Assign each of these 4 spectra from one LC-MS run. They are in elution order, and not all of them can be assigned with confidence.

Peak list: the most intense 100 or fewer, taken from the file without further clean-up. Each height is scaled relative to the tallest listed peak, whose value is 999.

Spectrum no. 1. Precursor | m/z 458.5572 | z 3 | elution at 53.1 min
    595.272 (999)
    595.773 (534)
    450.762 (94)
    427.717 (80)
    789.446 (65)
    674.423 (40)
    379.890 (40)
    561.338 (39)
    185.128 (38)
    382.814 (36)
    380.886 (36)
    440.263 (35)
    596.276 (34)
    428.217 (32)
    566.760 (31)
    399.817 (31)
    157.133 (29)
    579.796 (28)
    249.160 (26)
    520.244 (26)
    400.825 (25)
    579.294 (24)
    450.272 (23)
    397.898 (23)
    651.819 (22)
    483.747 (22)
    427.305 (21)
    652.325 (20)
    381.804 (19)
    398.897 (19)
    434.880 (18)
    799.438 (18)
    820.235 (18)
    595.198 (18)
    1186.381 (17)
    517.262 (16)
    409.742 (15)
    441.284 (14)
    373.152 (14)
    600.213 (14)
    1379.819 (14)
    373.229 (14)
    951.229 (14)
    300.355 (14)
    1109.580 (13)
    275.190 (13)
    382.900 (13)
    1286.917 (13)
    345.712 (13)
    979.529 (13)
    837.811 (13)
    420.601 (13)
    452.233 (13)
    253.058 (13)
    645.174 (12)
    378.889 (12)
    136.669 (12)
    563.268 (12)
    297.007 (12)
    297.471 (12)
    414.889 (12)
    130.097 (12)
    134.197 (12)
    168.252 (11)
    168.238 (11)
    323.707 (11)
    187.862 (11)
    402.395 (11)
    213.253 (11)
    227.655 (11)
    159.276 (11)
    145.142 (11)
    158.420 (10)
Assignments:
563.268 y5
427.717 y7(2+) +YK
566.760 y9(2+) +YD
595.272 y10(2+) +G
651.819 y11(2+) +L
434.880 y11(3+)
185.128 b2 +AL
520.244 b5 +GYD
157.133 a2
428.217 y7(2+)+i
595.773 y10(2+)+i
596.276 y10(2+)+2i
652.325 y11(2+)+i
ID: ALGYDYKGETEK (prob. 90%)

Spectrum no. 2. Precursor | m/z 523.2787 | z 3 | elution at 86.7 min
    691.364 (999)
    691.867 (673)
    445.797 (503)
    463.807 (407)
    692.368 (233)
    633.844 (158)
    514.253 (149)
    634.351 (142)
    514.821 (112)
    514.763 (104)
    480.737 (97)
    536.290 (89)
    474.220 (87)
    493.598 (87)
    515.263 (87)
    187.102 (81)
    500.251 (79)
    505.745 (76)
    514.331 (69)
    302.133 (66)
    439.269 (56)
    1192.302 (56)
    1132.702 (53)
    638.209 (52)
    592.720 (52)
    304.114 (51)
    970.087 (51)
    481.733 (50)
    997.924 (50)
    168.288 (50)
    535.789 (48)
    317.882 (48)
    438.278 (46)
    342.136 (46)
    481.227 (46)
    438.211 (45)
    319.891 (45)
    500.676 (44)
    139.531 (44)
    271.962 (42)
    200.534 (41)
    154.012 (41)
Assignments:
302.133 y3 +DPA
535.789 b9(2+)
633.844 b11(2+) +PV
691.364 b12(2+) +D
439.269 int. NKVP
634.351 b11(2+)+i
691.867 b12(2+)+i
692.368 b12(2+)+2i
ID: WRIEGSNKVPVDPA (prob. 60%); none of these (prob. 40%)

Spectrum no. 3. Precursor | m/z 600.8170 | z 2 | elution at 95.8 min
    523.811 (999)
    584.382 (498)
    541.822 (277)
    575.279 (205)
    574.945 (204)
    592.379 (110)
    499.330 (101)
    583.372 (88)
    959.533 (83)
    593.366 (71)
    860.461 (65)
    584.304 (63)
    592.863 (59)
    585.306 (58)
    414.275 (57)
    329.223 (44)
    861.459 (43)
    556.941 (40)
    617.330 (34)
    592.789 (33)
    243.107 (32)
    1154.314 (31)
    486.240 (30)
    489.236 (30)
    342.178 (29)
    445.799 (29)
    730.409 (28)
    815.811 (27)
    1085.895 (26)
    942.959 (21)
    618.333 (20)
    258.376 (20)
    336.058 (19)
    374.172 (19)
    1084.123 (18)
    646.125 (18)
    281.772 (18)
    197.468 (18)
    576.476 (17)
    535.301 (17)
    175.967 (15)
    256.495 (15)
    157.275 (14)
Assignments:
489.236 y4
617.330 y5 +K
730.409 y6 +I
243.107 b2 +NQ
342.178 b3 +V
584.304 b5 +EI
374.172 y3-H2O
618.333 y5+i
ID: NQVEIKPEMI (prob. 90%)

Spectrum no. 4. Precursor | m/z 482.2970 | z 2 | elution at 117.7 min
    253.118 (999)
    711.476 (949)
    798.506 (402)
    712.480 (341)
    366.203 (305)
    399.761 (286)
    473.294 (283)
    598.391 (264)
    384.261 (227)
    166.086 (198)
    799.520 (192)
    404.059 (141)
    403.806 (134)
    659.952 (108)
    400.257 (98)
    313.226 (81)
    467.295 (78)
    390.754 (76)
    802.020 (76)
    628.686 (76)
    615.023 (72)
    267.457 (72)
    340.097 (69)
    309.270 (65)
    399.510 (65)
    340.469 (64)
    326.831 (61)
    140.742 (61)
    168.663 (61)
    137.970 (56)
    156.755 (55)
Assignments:
166.086 y1 +F
253.118 y2 +S
366.203 y3 +I
313.226 b3 +KIA
384.261 b4 +A
598.391 b6 +TI
711.476 b7 +I
798.506 b8 +S
399.761 b8(2+)
467.295 b5-H2O
390.754 b8-H2O(2+)
473.294 prec-H2O(2+)
712.480 b7+i
ID: KIAATIISF (prob. 99%)

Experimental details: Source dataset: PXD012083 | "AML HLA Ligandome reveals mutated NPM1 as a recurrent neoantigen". Sample species: Homo sapiens. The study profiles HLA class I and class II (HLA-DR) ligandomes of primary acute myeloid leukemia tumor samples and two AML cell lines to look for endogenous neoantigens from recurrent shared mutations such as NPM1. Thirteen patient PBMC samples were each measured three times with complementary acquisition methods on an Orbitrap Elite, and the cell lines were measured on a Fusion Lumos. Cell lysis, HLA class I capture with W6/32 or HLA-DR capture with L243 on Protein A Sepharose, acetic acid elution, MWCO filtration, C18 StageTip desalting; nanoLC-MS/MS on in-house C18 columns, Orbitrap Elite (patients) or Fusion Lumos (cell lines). The sample: material: peripheral blood mononuclear cells; clinical group: acute myeloid leukemia; extract: HLA-bound peptides (immunoprecipitation). No protease was added before measurement. Peptides were fragmented with CID.